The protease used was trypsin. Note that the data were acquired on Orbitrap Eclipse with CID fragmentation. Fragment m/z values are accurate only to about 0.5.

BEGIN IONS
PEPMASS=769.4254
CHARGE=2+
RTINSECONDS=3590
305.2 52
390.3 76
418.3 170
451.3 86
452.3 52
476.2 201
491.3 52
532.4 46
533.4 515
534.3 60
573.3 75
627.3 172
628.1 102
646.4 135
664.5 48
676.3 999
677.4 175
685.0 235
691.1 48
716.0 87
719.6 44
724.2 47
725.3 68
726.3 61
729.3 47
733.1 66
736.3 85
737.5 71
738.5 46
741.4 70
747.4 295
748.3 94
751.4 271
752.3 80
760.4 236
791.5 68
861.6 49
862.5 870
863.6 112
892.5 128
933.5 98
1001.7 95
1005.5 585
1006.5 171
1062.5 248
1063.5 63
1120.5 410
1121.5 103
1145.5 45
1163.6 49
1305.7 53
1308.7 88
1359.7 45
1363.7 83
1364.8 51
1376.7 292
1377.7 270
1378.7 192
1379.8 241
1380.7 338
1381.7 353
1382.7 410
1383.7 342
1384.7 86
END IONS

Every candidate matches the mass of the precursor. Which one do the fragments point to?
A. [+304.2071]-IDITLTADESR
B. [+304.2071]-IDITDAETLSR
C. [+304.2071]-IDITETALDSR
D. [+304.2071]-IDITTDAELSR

Choice B, [+304.2071]-IDITDAETLSR. Count the b and y ions that match: 9 for A, 15 for B, 9 for C and 10 for D.

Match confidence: 0.99
Fragment ions: a1 at 390.3, b1 at 418.3, y4 at 476.2, b2 at 533.4, b2 isotope at 534.3, b3 at 646.4, y6 at 676.3, y6 isotope at 677.4, a4 at 719.6, b4 at 747.4, b4 isotope at 748.3, precursor-H2O++ at 760.4, b5 at 862.5, b5 isotope at 863.6, y8 at 892.5, b6 at 933.5, y9 at 1005.5, y9 isotope at 1006.5, b7 at 1062.5, b7 isotope at 1063.5, y10 at 1120.5, y10 isotope at 1121.5, b8-H2O at 1145.5, b8 at 1163.6, b10 at 1363.7, b10 isotope at 1364.8